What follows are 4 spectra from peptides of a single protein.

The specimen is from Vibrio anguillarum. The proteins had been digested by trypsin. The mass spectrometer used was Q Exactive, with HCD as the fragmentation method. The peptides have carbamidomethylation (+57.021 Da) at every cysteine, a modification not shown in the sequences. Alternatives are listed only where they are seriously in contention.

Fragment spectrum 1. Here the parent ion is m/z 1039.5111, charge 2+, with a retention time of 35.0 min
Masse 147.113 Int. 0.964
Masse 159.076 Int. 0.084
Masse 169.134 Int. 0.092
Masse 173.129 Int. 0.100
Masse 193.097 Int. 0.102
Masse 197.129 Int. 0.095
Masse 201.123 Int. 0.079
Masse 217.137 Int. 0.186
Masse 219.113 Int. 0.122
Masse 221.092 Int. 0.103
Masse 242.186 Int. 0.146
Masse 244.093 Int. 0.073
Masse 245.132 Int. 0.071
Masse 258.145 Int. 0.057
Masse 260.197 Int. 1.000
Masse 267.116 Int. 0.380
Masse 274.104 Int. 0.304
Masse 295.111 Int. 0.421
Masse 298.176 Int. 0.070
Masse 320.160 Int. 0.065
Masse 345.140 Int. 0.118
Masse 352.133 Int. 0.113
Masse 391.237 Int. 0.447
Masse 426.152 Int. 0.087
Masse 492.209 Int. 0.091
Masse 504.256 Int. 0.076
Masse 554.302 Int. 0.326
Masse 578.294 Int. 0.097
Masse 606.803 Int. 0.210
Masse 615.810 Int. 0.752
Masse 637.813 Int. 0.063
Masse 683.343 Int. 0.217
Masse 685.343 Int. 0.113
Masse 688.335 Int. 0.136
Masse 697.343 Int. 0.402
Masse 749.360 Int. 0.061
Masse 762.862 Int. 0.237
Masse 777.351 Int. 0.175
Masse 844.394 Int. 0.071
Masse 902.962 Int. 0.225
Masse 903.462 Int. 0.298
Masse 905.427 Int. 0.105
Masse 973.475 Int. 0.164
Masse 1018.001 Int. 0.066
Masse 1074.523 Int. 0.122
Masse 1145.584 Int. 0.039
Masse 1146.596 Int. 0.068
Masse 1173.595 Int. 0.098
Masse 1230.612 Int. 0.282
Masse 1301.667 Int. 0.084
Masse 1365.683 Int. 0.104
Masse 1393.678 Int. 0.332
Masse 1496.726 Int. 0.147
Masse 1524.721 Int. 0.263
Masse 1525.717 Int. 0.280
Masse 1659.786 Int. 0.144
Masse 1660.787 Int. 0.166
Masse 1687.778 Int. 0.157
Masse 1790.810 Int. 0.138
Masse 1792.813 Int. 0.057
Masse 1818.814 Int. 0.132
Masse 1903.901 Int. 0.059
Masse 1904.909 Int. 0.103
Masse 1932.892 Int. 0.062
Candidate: TGDAFERPVTVGYMYMLK
Confidence: secure
Ion assignments:
y1: 147.113
b2: 159.076
internal-PV-CO: 169.134
internal-VT-CO: 173.129
internal-GY-CO: 193.097
internal-PV: 197.129
internal-VT: 201.123
internal-ML-CO: 217.137
internal-AF: 219.113
internal-GY: 221.092
y2-H2O: 242.186
internal-GDA: 244.093
internal-ML: 245.132
internal-TVG: 258.145
y2: 260.197
internal-YM-CO: 267.116
b3: 274.104
internal-YM: 295.111
internal-PVT: 298.176
internal-VGY: 320.160
b4: 345.140
internal-GYM: 352.133
y3: 391.237
internal-MYM: 426.152
b5: 492.209
internal-AFER: 504.256
y4: 554.302
b11-H2O^2: 578.294
b12-H2O^2: 606.803
b12^2: 615.810
y5: 685.343
b13-H2O^2: 688.335
b13^2: 697.343
a7: 749.360
b14^2: 762.862
b7: 777.351
b15^2: 844.394
y15^2: 902.962
y15^2 13C: 903.462
y7: 905.427
b9: 973.475
b10: 1074.523
b11: 1173.595
b12: 1230.612
y11: 1301.667
a13: 1365.683
b13: 1393.678
a14: 1496.726
b14: 1524.721
b14 13C: 1525.717
a15: 1659.786
a15 13C: 1660.787
b15: 1687.778
b16: 1818.814

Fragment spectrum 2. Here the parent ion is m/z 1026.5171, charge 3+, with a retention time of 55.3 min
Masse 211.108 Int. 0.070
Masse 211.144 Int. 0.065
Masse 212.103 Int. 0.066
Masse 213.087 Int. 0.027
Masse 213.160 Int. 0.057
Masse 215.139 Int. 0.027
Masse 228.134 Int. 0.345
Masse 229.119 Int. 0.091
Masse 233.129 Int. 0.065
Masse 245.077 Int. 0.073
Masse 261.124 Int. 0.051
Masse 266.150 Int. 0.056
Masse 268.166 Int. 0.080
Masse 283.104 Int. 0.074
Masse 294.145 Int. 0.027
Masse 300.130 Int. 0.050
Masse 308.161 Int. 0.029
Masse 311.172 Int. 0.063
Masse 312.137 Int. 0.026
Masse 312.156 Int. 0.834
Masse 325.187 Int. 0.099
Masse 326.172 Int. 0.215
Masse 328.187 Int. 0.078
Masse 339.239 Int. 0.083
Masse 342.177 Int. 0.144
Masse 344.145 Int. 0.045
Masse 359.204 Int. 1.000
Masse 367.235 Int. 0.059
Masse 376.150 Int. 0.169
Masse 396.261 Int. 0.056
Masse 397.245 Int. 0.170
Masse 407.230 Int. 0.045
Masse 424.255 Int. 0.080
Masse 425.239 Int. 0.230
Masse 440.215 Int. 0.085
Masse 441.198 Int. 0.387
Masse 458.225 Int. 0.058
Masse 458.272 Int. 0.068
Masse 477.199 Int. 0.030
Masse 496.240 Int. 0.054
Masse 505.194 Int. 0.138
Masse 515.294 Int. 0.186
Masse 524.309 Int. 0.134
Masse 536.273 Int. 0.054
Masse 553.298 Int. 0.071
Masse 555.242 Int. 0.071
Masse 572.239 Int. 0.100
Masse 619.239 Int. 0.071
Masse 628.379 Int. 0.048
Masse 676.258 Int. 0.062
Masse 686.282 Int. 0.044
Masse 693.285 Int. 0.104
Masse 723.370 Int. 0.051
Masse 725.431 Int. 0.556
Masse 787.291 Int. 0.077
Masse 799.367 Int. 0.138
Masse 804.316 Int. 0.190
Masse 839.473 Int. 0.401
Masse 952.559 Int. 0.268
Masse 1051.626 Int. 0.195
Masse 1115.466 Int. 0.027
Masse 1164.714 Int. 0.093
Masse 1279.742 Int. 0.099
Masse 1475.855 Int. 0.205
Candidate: INPVEDMPYDENGQPVDIVLNPLGVPSR
Confidence: secure
Ion assignments:
b2-NH3: 211.108
internal-PL: 211.144
internal-NP: 212.103
internal-IV: 213.160
b2: 228.134
internal-VE: 229.119
internal-PY-CO: 233.129
internal-ED: 245.077
internal-PY: 261.124
internal-PLG: 268.166
internal-NGQ: 300.130
b3-NH3: 308.161
internal-NPV: 311.172
internal-PVD: 312.156
b3: 325.187
internal-PVE: 326.172
internal-VDI: 328.187
y3-NH3: 342.177
internal-VED: 344.145
y3: 359.204
internal-PLGV: 367.235
internal-PYD: 376.150
a4: 396.261
b4-NH3: 407.230
b4: 424.255
internal-PVDI: 425.239
internal-NPVE: 440.215
internal-PVED: 441.198
y4: 458.272
internal-PYDE: 505.194
y5: 515.294
internal-PVDIV: 524.309
b5-NH3: 536.273
b5: 553.298
internal-PVEDM: 572.239
internal-PYDEN: 619.239
y6: 628.379
internal-PYDENG: 676.258
y7: 725.431
b7: 799.367
y8: 839.473
y9: 952.559
y10: 1051.626
y11: 1164.714
y12: 1279.742
y14: 1475.855

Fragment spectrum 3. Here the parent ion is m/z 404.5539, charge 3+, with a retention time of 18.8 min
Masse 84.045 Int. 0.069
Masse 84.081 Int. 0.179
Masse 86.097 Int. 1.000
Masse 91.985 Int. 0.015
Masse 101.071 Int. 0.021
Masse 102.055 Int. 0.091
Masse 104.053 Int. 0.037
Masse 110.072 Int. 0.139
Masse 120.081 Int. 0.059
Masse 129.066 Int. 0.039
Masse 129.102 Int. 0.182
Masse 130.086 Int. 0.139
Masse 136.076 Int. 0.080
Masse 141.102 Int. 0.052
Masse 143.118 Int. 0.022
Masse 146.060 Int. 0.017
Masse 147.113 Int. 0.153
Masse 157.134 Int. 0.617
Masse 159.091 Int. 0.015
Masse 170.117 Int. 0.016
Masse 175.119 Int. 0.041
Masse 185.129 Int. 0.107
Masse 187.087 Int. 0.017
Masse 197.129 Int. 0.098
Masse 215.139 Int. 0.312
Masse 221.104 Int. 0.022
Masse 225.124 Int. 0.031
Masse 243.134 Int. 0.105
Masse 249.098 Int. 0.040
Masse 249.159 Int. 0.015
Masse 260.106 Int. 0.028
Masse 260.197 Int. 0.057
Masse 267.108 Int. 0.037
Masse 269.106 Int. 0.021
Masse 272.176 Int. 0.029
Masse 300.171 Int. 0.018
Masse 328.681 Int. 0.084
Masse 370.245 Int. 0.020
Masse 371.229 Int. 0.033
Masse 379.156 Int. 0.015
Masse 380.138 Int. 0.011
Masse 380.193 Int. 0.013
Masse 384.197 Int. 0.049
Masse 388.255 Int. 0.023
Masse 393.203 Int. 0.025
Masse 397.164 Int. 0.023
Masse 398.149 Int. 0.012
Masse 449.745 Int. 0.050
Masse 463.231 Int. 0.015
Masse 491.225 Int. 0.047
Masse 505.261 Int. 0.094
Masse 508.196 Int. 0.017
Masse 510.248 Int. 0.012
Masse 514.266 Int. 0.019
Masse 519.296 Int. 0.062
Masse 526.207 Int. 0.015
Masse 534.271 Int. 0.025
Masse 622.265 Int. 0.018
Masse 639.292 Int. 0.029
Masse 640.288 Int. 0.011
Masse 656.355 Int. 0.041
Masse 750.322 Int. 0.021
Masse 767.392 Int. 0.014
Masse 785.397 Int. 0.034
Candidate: ALEIEHMQLK
Confidence: secure
Ion assignments:
Imm-E-H2O: 84.045
Imm-K-NH3: 84.081
Imm-L/I: 86.097
Imm-Q: 101.071
Imm-E: 102.055
Imm-M: 104.053
Imm-H: 110.072
y1-H2O: 129.102
y1-NH3: 130.086
y1: 147.113
a2: 157.134
b2: 185.129
internal-LE-CO: 215.139
internal-LE-H2O: 225.124
internal-LE: 243.134
internal-EH-H2O: 249.098
internal-MQ: 260.106
y2: 260.197
internal-EH: 267.108
internal-HM: 269.106
y5^2: 328.681
y3-H2O: 370.245
y3-NH3: 371.229
internal-EHM-H2O: 380.138
internal-IEH: 380.193
y6-H2O^2: 384.197
y3: 388.255
y6^2: 393.203
internal-HMQ: 397.164
internal-EHM: 398.149
y7^2: 449.745
y8-H2O^2: 505.261
internal-HMQL: 510.248
y8^2: 514.266
y4: 519.296
internal-EHMQ: 526.207
y5: 656.355
y6-H2O: 767.392
y6: 785.397

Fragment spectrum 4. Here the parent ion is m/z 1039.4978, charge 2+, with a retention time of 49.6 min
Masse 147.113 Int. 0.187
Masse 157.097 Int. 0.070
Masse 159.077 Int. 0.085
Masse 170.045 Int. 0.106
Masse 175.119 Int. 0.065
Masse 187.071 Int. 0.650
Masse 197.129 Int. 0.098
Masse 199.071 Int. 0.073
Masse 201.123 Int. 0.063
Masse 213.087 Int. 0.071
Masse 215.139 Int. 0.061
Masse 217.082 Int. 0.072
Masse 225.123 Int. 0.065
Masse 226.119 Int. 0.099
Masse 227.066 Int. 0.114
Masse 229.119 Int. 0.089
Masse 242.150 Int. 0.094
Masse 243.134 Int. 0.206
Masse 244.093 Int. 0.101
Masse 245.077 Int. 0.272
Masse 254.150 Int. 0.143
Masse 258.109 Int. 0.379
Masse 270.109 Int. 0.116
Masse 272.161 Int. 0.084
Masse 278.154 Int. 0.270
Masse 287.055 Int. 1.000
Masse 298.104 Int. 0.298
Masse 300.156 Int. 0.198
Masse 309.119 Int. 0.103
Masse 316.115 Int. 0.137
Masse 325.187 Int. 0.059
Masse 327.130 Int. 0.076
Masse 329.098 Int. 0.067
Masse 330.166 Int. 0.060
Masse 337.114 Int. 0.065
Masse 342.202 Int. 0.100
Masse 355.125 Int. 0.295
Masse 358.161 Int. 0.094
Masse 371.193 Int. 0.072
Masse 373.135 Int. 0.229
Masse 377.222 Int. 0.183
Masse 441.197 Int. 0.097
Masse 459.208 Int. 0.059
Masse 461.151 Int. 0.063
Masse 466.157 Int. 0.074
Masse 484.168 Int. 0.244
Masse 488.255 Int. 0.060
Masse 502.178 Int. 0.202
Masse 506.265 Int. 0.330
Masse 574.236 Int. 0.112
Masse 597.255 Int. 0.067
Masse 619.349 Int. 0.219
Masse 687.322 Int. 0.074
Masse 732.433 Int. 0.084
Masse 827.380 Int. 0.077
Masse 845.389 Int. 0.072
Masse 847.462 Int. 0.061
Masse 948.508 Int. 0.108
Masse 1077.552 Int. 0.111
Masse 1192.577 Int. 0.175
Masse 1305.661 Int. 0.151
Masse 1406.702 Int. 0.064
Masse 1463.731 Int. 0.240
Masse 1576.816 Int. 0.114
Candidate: EDAGELGTLDETDIIEVMK
Confidence: secure
Ion assignments:
y1: 147.113
internal-GT: 159.077
internal-DA: 187.071
internal-TL-H2O: 197.129
internal-LD-CO: 201.123
internal-TL: 215.139
a2: 217.082
internal-EL-H2O: 225.123
b2-H2O: 227.066
internal-LD: 229.119
internal-EL: 243.134
internal-DAG: 244.093
b2: 245.077
internal-LGT-H2O: 254.150
internal-AGE: 258.109
internal-LGT: 272.161
y2: 278.154
b3-H2O: 298.104
internal-GEL: 300.156
b3: 316.115
internal-TLD: 330.166
internal-DII: 342.202
b4-H2O: 355.125
internal-LDE: 358.161
internal-AGEL: 371.193
b4: 373.135
y3: 377.222
internal-TLDE: 459.208
internal-DETD: 461.151
b5-H2O: 484.168
y4-H2O: 488.255
b5: 502.178
y4: 506.265
b6-H2O: 597.255
y5: 619.349
y6: 732.433
y7: 847.462
y8: 948.508
y9: 1077.552
y10: 1192.577
y11: 1305.661
y12: 1406.702
y13: 1463.731
y14: 1576.816

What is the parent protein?
DNA-directed RNA polymerase subunit beta (rpoB, A0A1Q1L9C9).

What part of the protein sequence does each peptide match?
EDAGELGTLDETDIIEVMK (412-430), ALEIEHMQLK (945-954), INPVEDMPYDENGQPVDIVLNPLGVPSR (1079-1106), TGDAFERPVTVGYMYMLK (1216-1233).

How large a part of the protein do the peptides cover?
75 of 1342 residues; coverage 6%.